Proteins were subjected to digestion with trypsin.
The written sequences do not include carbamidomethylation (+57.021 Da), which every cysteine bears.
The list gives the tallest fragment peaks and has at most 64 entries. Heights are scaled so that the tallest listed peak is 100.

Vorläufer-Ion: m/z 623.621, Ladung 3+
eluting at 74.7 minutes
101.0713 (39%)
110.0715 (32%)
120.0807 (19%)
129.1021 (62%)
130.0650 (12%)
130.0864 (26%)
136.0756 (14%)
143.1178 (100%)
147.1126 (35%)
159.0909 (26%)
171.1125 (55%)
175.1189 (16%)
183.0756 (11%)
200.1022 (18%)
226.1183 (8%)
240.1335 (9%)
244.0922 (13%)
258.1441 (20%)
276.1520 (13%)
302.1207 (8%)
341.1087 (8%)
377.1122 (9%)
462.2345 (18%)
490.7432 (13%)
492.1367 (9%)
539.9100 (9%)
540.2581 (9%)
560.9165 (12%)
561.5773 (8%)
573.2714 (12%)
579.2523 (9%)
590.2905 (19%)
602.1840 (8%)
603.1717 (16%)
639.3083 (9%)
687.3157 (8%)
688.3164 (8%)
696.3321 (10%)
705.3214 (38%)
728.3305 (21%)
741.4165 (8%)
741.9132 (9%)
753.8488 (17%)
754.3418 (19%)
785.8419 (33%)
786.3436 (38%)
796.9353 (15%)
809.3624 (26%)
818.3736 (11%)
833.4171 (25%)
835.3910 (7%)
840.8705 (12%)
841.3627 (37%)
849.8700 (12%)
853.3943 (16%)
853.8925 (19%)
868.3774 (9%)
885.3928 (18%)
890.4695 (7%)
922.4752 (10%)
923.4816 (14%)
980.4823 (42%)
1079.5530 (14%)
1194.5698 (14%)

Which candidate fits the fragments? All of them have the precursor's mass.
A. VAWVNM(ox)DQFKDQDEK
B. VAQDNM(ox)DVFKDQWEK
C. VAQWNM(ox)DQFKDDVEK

B, peptide VAQDNM(ox)DVFKDQWEK. Count of matched b and y ions: 5 for A, 15 for B and 6 for C.

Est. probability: 0.99
Peak identities: 143.1178 -> a2 | 129.1021 -> y1-H2O | 171.1125 -> b2 | 980.4823 -> y7 | 101.0713 -> Q immonium | 705.3214 -> y5 | 786.3436 -> y12 2+ 13C | 841.3627 -> y13-NH3 2+ | 147.1126 -> y1 | 785.8419 -> y12 2+ | 130.0864 -> y1-NH3 | 159.0909 -> W immonium | 833.4171 -> y6 | 728.3305 -> y11 2+ | 258.1441 -> y2-H2O | 853.8925 -> y14-CH4SO 2+ 13C | 590.2905 -> y4 | 120.0807 -> F immonium | 462.2345 -> y3 | 200.1022 -> AQ internal | 885.3928 -> y14 2+ | 753.8488 -> y12-CH4SO 2+ | 853.3943 -> y14-CH4SO 2+ | 1079.5530 -> y8 | 1194.5698 -> y9 | 244.0922 -> QD internal | 276.1520 -> y2 | 490.7432 -> y7 2+ | 840.8705 -> y13-H2O 2+ | 573.2714 -> y4-NH3 | 849.8700 -> y13 2+ | 696.3321 -> y11-CH4SO 2+ | 377.1122 -> DNM(ox) internal | 492.1367 -> DNM(ox)D internal | 687.3157 -> y5-H2O